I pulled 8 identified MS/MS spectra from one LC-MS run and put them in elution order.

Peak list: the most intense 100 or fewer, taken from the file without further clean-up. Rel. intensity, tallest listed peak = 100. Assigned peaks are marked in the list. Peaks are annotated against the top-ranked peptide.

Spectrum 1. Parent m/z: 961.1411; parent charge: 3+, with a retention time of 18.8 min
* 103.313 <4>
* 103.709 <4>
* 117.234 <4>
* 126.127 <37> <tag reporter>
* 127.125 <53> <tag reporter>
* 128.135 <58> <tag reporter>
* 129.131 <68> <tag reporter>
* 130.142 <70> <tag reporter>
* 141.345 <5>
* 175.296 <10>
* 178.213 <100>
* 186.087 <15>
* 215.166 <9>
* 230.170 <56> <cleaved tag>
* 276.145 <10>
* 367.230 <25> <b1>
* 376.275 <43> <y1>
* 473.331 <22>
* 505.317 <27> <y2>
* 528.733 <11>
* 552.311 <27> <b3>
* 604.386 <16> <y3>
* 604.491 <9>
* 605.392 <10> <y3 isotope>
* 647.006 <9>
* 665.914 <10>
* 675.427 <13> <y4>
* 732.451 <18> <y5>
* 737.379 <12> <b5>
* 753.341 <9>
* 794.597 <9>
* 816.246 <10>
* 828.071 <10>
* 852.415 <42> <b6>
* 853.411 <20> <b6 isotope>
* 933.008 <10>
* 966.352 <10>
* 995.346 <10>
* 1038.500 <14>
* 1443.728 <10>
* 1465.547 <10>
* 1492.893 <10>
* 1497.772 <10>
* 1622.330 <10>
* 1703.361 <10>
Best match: [+229.1629]-HGQGQDQGQGPSQESAAEQGAVEK[+229.1629], 90%
Calculated mass: 2880.4004 Da | Explained intensity: 62% | Protein match: Synaptophysin-like protein 2 (Sypl2, O89104) | Taxon: Mus musculus

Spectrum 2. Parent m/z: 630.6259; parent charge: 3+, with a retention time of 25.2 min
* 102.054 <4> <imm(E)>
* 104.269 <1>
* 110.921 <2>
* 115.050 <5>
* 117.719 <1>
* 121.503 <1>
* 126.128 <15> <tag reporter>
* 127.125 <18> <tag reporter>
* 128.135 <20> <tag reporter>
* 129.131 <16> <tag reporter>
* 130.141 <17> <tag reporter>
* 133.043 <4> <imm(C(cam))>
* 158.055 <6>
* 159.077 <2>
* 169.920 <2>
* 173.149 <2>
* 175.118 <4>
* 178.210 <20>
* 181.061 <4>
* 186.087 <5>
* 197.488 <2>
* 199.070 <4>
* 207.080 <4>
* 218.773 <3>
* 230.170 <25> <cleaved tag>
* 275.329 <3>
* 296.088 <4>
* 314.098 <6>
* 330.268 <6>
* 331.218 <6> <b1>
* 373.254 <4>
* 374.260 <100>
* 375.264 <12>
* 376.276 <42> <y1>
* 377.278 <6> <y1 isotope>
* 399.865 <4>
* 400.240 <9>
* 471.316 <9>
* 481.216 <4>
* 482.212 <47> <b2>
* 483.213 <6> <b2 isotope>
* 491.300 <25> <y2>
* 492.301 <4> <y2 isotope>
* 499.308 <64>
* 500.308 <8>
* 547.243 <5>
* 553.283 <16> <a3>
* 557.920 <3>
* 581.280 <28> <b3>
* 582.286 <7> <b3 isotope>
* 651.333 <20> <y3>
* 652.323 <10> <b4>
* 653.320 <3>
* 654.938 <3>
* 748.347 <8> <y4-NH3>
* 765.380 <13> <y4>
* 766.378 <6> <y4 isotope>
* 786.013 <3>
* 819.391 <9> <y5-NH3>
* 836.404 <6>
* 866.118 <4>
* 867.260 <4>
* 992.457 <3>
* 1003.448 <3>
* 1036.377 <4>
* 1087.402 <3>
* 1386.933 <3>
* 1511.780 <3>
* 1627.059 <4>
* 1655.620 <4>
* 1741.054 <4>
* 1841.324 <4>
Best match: [+229.1629]-TC[+47.9847]VADESAANC[+57.0215]DK[+229.1629], 90%
Calculated mass: 1888.8548 Da | Explained intensity: 50% | Protein match: Albumin (Alb, P07724) | Taxon: Mus musculus

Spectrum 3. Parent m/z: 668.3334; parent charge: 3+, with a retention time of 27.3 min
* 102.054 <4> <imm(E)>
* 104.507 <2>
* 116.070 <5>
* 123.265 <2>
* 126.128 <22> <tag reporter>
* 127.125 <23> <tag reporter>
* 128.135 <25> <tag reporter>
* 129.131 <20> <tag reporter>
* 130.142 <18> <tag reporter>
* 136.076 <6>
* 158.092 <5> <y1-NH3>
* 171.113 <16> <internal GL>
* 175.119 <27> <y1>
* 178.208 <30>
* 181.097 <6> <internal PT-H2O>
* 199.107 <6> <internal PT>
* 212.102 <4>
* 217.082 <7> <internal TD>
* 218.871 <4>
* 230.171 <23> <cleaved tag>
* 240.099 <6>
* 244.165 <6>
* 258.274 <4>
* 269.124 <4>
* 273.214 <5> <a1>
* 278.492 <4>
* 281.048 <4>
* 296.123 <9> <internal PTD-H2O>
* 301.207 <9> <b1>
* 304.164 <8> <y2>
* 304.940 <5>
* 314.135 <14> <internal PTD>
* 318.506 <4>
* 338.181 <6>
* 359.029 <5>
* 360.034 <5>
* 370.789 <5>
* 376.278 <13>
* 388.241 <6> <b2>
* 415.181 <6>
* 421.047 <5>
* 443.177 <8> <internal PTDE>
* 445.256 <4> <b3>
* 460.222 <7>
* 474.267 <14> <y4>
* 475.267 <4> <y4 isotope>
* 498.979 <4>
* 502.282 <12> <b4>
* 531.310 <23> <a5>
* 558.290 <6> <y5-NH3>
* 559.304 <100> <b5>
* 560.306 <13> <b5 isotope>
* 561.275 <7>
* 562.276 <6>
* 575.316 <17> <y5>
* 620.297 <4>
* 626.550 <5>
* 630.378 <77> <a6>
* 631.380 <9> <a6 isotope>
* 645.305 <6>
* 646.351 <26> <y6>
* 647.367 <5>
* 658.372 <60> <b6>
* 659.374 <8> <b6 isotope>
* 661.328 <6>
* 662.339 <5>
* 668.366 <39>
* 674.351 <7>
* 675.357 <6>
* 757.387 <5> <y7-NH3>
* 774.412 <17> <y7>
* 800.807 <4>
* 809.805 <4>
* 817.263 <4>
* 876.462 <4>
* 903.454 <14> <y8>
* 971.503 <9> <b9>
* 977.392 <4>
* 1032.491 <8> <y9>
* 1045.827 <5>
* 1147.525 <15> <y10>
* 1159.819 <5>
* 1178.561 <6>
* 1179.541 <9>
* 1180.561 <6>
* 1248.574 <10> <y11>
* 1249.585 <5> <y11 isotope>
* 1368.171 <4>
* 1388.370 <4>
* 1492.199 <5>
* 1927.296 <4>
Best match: [+229.1629]-ASGGGVPTDEEQATGLER, 99%
Calculated mass: 2001.9806 Da | Explained intensity: 70%

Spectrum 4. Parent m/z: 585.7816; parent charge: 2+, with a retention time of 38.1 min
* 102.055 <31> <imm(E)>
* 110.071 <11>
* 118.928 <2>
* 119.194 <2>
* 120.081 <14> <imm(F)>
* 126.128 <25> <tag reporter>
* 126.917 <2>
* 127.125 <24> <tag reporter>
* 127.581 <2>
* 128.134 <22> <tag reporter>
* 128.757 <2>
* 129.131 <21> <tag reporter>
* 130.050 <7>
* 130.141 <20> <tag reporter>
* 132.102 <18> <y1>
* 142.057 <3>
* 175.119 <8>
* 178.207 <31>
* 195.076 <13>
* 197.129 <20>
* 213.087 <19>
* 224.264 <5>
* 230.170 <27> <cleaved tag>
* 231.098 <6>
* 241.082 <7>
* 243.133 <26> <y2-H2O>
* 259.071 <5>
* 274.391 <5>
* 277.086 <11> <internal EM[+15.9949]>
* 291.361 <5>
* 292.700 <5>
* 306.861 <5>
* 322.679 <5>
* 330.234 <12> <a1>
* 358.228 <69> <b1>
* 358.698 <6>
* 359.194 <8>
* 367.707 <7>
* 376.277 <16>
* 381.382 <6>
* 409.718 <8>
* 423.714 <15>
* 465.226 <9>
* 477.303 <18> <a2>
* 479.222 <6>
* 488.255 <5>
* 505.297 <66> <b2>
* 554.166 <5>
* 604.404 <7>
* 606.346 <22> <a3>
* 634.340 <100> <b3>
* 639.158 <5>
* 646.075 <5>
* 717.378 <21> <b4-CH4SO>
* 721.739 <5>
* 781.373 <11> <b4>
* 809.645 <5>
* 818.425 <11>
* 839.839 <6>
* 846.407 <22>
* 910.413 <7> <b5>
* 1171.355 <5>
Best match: [+229.1629]-QFEM[+15.9949]EEL, 99%
Calculated mass: 1169.5477 Da | Explained intensity: 63% | Protein match: Calsequestrin-1 (Casq1, O09165) | Taxon: Mus musculus

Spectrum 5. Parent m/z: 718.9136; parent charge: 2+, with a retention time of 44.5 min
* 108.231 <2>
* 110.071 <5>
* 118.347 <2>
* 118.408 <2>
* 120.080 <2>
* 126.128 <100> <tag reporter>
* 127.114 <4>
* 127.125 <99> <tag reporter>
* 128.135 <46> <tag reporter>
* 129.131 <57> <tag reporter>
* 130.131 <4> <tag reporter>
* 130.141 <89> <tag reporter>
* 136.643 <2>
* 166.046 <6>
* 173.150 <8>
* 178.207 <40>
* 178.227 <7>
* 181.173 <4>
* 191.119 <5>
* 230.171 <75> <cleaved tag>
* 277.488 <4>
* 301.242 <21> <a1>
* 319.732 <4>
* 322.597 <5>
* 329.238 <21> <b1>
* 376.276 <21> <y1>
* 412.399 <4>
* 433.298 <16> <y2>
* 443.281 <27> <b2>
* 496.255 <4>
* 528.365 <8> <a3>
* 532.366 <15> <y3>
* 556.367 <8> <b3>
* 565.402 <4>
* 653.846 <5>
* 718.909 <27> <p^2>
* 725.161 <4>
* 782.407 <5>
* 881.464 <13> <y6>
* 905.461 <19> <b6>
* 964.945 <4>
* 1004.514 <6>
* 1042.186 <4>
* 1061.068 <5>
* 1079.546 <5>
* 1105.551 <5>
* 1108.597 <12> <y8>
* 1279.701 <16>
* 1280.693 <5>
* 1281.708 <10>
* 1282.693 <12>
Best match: [+229.1629]-VNLAM[+31.9898]DVGK[+229.1629], 85%
Calculated mass: 1435.8110 Da | Explained intensity: 77% | Protein match: Pyruvate kinase PKM (Pkm, P52480) | Taxon: Mus musculus

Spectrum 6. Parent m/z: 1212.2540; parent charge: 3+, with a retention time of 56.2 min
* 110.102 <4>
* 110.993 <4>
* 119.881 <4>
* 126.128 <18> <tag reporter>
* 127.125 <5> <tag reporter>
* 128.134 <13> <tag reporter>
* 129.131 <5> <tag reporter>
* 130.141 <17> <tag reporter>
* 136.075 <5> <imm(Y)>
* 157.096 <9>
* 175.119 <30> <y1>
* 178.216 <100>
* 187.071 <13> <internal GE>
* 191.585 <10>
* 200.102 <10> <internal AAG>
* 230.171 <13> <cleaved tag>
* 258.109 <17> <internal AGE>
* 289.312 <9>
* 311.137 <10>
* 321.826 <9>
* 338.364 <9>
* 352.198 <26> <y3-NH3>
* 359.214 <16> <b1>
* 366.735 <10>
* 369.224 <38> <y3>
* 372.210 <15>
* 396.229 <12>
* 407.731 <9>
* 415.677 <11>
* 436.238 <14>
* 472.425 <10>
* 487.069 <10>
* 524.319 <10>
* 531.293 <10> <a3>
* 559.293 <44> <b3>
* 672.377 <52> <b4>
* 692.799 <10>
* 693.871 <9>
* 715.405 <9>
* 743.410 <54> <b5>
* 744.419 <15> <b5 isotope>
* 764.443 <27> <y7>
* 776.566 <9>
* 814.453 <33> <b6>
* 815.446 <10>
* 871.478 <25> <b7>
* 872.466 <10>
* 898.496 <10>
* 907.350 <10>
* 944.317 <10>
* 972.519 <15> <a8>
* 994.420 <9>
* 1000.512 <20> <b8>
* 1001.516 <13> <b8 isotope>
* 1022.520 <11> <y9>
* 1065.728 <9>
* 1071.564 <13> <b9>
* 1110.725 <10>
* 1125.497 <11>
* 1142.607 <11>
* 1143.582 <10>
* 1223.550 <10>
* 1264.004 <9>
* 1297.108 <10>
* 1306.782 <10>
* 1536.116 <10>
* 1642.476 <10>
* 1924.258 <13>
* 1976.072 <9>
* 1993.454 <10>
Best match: [+229.1629]-EAELAAGEAAAGDSTPGSSPSSLYYEEPLGQPPR at M+1, 90%
Calculated mass: 3632.7321 Da | Explained intensity: 52% | Protein match: Myopalladin (Mypn, Q5DTJ9) | Taxon: Mus musculus

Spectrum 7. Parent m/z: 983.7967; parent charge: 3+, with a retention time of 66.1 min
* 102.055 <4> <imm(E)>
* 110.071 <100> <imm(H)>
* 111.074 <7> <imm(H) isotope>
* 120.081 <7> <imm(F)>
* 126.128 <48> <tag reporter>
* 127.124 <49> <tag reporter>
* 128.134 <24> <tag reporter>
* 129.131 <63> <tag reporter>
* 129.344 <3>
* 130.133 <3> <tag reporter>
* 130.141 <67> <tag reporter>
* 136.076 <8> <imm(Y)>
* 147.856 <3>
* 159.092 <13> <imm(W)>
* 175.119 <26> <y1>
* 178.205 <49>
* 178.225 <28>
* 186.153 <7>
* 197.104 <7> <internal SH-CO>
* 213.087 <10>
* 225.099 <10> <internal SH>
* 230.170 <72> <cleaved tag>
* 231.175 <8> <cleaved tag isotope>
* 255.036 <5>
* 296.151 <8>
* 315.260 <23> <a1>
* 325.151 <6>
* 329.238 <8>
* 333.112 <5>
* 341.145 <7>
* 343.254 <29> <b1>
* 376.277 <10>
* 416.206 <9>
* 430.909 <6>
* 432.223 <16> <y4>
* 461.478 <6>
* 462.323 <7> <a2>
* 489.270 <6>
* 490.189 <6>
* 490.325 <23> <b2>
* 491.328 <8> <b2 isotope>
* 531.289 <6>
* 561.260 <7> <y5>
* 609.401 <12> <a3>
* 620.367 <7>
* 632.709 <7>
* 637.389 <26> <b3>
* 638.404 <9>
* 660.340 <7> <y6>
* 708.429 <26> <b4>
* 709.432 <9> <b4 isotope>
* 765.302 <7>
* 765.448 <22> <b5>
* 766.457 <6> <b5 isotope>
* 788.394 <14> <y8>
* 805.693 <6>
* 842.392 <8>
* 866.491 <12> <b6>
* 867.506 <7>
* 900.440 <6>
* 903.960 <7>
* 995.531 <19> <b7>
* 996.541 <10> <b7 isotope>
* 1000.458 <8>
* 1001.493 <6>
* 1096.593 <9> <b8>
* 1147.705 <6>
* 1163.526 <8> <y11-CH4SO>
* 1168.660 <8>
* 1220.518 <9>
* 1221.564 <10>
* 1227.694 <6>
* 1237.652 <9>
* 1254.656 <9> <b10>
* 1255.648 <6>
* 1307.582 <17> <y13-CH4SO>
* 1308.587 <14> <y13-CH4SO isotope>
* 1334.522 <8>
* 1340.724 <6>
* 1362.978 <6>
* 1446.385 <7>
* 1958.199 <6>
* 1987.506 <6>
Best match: [+229.1629]-IFFAGTETASHWSGYM[+15.9949]EGAVEAGER at M+1, 85% or [+229.1629]-IFFAGTETASHW[+15.9949]SGYMEGAVEAGER at M+1, 10%
Too few site-determining ions to place the modification firmly.
Calculated mass: 2947.3650 Da | Explained intensity: 70% | Protein match: Amine oxidase [flavin-containing] B (Maob, Q8BW75) | Taxon: Mus musculus

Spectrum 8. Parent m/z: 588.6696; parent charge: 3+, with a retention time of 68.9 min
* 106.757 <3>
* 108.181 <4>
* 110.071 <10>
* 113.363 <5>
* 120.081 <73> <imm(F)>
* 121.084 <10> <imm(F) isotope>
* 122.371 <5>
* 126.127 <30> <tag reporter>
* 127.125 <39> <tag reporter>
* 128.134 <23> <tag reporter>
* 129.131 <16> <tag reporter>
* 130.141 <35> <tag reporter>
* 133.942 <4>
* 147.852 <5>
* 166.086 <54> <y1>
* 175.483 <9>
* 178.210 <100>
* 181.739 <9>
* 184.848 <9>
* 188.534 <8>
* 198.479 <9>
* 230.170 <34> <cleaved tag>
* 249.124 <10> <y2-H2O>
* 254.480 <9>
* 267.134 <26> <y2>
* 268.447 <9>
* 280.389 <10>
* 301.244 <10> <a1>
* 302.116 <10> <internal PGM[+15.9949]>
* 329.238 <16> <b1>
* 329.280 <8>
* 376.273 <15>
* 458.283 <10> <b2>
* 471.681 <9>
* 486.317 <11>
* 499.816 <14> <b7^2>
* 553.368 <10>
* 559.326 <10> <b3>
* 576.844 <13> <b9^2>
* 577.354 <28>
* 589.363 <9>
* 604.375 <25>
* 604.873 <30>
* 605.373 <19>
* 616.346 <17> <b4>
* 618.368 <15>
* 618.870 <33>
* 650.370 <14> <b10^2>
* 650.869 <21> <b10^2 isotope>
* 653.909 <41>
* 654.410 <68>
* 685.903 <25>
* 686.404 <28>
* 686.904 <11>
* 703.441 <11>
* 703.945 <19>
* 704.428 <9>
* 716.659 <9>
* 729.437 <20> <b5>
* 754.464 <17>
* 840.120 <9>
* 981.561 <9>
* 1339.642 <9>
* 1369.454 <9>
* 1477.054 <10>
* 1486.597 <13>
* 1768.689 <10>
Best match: [+229.1629]-VETGILRPGM[+15.9949]VVTF, 90% or [+229.1629]-VETGILRP[+15.9949]GMVVTF, 10%
Too few site-determining ions to place the modification firmly.
Calculated mass: 1762.9854 Da | Explained intensity: 41% | Protein match: Elongation factor 1-alpha 2 (Eef1a2, P62631) | Taxon: Mus musculus

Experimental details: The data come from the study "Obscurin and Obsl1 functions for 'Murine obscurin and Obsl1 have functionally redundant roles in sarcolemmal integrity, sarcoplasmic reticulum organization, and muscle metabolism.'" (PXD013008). organism=Mus musculus. The sample: run type: fraction series; material: tibialis anterior muscle. Digested with trypsin. Fragmentation was carried out by HCD, with LTQ Orbitrap Elite as the instrument.